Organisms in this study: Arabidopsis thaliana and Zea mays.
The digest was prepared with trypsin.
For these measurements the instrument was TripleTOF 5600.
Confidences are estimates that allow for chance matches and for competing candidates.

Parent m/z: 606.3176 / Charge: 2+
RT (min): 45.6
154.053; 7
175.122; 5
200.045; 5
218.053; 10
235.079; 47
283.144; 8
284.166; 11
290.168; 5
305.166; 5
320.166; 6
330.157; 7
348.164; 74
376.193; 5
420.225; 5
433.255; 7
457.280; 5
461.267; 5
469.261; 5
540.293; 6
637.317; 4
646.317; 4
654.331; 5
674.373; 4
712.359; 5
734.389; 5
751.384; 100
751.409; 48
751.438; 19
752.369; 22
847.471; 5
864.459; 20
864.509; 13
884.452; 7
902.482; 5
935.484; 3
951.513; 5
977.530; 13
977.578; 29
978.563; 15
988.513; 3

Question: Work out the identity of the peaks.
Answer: {"751.384": "y6", "348.164": "b3", "235.079": "b2", "977.578": "y8", "864.459": "y7", "284.166": "b3-CH4SO", "283.144": "int(PNA)", "330.157": "b3-H2O", "540.293": "y4", "320.166": "a3", "469.261": "y3", "376.193": "y6++", "654.331": "y5", "847.471": "y7-NH3", "175.122": "y1", "305.166": "y2-NH3", "734.389": "y6-NH3", "637.317": "y5-NH3"}

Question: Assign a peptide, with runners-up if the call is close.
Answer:
1. SM[Oxidation]LIPNAFFR 99%

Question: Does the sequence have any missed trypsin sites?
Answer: It has none.

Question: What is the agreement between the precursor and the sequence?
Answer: The theoretical value, m/z 606.3157, yields a relative error of +3.1 ppm.

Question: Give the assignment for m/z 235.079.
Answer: mz=235.079; ion=b2; description=the first 2 residues (SM), charge 1+

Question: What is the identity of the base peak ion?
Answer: Ion y6 is the peak at m/z 751.384: the last 6 residues (PNAFFR), charge 1+.